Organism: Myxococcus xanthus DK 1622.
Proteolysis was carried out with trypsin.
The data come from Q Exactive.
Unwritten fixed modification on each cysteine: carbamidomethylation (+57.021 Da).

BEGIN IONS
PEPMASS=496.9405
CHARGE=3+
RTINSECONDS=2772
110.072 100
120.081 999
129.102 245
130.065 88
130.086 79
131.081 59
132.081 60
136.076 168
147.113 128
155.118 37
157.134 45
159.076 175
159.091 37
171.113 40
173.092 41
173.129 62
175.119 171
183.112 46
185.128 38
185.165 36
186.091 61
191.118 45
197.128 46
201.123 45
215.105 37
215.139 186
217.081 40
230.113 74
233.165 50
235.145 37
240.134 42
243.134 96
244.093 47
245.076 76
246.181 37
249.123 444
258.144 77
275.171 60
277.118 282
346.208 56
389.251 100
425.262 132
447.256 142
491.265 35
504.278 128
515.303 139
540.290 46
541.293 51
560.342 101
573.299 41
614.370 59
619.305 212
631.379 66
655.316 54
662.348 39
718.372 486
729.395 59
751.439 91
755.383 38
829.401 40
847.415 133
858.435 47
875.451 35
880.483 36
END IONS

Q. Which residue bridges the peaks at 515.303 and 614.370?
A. gap=99.067; residue=valine (V); residue mass=99.068

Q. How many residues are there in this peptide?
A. Peptide length = 14 residues.

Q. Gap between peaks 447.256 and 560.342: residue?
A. The gap comes to 113.086. The residue that fits is leucine or isoleucine (L/I), residue mass 113.084.

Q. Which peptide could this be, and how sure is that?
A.
- KAMLAVDEALTAQK (confidence 0.99)

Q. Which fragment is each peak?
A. 129.102 [y1-H2O], 130.086 [y1-NH3], 147.113 [y1], 183.112 [b2-NH3], 258.144 [y2-NH3], 275.171 [y2], 346.208 [y3], 447.256 [y4], 491.265 [parent-NH3+++], 515.303 [b5], 560.342 [y5], 614.370 [b6], 631.379 [y6], 729.395 [b7], 858.435 [b8], 875.451 [y8]
Likely co-fragmented peptide: FEVDDLTR/2 at m/z 497.75, with 175.119 [y1], 277.118 [b2], 389.251 [y3], 504.278 [y4], 619.305 [y5], 718.372 [y6], 847.415 [y7]